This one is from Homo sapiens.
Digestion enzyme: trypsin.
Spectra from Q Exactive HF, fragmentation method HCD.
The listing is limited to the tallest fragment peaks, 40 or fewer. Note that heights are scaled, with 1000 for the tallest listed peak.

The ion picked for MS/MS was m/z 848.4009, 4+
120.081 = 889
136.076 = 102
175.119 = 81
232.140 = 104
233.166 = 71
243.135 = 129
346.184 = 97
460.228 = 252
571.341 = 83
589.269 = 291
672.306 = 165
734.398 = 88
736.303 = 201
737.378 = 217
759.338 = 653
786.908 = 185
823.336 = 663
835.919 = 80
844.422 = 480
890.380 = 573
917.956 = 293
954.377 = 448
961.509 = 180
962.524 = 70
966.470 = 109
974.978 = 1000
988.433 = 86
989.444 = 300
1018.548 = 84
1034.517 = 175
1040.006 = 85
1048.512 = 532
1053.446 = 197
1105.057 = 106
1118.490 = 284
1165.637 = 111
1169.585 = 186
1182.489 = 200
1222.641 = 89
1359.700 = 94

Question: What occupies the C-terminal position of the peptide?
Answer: R = arginine.

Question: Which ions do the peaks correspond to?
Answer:
175.119,y1+ +R
232.140,y2+ +G
346.184,y3+ +N
460.228,y4+ +N
589.269,y5+ +E
736.303,y6+ +M[+15.9949]
823.336,y7+ +S
954.377,y8+ +M
1053.446,y9+ +V
1182.489,y10+ +E
571.341,b5+
734.398,b6+ +Y
1018.548,b9+ +NLG
1222.641,b11+ +FG
1359.700,b12+ +H
737.378,b13++ +N
786.908,b14++ +V
844.422,b15++ +D
917.956,b16++ +F
974.978,b17++ +N
1048.512,b18++ +F
1105.057,b19++ +L
1169.585,b20++ +E
672.306,y6-CH4SO+
759.338,y7-CH4SO+
890.380,y8-CH4SO+
989.444,y9-CH4SO+
1118.490,y10-CH4SO+
966.470,b17-NH3++
1040.006,b18-NH3++
243.135,int. LE
120.081,immonium F
136.076,immonium Y

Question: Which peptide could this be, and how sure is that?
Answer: GRFPLYNLGFGHNVDFNFLEVMSM[+15.9949]ENNGR, confident, 99%